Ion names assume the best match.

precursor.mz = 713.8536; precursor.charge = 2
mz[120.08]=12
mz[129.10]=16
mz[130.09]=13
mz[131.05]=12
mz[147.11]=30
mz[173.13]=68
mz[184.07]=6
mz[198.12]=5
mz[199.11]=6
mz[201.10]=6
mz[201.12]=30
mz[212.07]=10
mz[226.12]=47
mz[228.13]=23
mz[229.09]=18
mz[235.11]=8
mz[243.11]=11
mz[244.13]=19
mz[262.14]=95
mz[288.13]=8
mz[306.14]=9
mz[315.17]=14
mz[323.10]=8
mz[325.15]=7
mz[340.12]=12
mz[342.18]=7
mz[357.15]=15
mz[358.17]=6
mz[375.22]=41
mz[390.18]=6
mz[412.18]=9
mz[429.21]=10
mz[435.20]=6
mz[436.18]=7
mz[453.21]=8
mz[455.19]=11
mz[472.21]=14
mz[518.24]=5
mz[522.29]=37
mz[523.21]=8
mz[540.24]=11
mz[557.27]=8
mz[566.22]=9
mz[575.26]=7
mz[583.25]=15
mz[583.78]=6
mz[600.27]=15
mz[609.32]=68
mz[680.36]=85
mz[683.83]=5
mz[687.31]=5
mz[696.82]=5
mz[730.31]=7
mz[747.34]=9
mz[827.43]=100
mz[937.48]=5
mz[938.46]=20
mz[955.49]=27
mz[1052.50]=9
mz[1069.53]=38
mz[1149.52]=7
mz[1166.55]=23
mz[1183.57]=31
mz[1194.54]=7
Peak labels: {"147.11": "y1 +K", "262.14": "y2 +D", "375.22": "y3 +I", "522.29": "y4 +F", "609.32": "y5 +S", "680.36": "y6 +A", "827.43": "y7 +F", "955.49": "y8 +Q", "1069.53": "y9 +N", "1183.57": "y10 +N", "131.05": "b1 +[+43.0058]-S", "244.13": "b2 +L", "358.17": "b3 +N", "472.21": "b4 +N", "600.27": "b5 +Q", "747.34": "b6 +F", "129.10": "y1-H2O", "130.09": "y1-NH3", "937.48": "y8-H2O", "938.46": "y8-NH3", "1052.50": "y9-NH3", "1166.55": "y10-NH3", "583.78": "y10-NH3 2+", "226.12": "b2-H2O", "455.19": "b4-NH3", "583.25": "b5-NH3", "730.31": "b6-NH3", "201.10": "NN-CO internal", "228.13": "LN internal", "229.09": "NN internal", "235.11": "SF internal", "243.11": "NQ internal", "288.13": "FAS-H2O internal", "306.14": "FAS internal", "342.18": "LNN internal", "357.15": "NNQ internal", "390.18": "NQF internal", "453.21": "FASF internal", "120.08": "imm(F)"}
Top candidate: [+43.0058]-SLNNQFASFIDK
ID confidence: fair
Competing matches: none

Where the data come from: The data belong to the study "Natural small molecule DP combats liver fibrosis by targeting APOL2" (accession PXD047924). The biological source of the sample is Homo sapiens. Recorded for this sample: strain: LX-2; material: hepatic stellate cell lysate (in vitro labeling); comparison: 10 µM DP-PT probe versus 10 µM DP-PT probe plus 50 µM DP. The protein sample was treated with trypsin for digestion. Mass spectrometer: Q Exactive. Fragmentation method: HCD.